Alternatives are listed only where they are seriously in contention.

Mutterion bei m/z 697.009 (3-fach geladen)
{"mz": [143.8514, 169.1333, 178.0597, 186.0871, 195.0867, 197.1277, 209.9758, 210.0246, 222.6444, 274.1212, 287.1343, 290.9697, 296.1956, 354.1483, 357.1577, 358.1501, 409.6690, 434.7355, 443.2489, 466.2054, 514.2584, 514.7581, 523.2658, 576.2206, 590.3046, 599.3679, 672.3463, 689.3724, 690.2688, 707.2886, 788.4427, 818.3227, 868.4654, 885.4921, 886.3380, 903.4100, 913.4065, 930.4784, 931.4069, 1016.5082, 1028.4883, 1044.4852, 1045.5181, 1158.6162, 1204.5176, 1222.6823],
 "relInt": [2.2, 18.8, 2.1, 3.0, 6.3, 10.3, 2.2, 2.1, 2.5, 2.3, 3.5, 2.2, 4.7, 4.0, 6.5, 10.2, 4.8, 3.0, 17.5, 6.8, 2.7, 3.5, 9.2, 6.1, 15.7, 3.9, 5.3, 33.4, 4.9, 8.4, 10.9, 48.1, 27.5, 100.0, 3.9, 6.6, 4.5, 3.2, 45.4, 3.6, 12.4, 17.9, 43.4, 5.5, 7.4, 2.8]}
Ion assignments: y3 287.13, y5 590.30, y6 689.37, y7 788.44, y8 885.49, y9 1045.52, y9^2+ 523.27, y10 1158.62, y18^2+ 1016.51, b2 195.09, b3 358.15, b5 576.22, b7 690.27, b8 818.32, b8^2+ 409.67, b9 931.41, b9^2+ 466.21, b10 1044.49, b11 1204.52, y6-NH3 672.35, y8-NH3 868.47, y8-NH3^2+ 434.74, y9-NH3 1028.49, y9-NH3^2+ 514.76, b9-H2O 913.41, a9 903.41, internal-PV-CO 169.13, internal-GQ 186.09, internal-PV 197.13, internal-LC(+57.02) 274.12, internal-PVV 296.20, internal-C(+57.02)PV 357.16, internal-PVVFR 599.37
Suggested sequence: GHYMSGGQLLC(+57.02)PVVFRGPN, 99%
PTMs: carbamidomethylation on C11; Formula: C92H141N27O25S2; Calculated mass: 2088.0033 Da; Share of listed intensity explained: 90%; Neutral mass: 2088.005 Da; Order taken from the database: M4-S5, F15-R16, G17-N19

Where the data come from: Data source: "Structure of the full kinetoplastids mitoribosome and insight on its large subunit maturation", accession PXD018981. The study covers Leishmania tarentolae and Trypanosoma cruzi cruzi. Instrument: Q Exactive.